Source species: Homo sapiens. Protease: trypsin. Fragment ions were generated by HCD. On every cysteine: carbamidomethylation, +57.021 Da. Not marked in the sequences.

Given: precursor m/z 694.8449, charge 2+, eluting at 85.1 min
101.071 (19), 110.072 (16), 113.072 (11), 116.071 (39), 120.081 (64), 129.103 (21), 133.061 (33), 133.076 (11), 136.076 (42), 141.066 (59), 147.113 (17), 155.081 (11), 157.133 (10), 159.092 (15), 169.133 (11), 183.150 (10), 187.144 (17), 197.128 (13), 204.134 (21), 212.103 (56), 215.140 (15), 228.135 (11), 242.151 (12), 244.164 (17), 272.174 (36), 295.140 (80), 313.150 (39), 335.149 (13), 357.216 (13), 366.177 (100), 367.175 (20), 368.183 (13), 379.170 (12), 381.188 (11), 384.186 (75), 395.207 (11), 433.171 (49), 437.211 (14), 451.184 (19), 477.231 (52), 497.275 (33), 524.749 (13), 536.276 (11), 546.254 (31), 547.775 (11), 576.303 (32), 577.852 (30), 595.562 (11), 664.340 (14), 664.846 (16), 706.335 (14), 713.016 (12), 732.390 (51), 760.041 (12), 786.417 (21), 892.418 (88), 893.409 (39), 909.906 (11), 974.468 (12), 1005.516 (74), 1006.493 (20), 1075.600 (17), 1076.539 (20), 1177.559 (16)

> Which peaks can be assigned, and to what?
mz,ion
147.113,y1
204.134,y2
477.231,y5
576.303,y6
732.390,y8
892.418,y9
1076.539,y11
141.066,b1
212.103,b2
313.150,b3
384.186,b4
497.275,b5
129.103,y1-H2O
295.140,b3-H2O
366.177,b4-H2O
113.072,a1
357.216,internal ATAL

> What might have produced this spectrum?
* [+43.0058]-PATALCGVVSADGK, probability 99%

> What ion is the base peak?
The signal at m/z 366.177 corresponds to b4-H2O, namely the first 4 residues (PATA), charge 1+ after loss of water.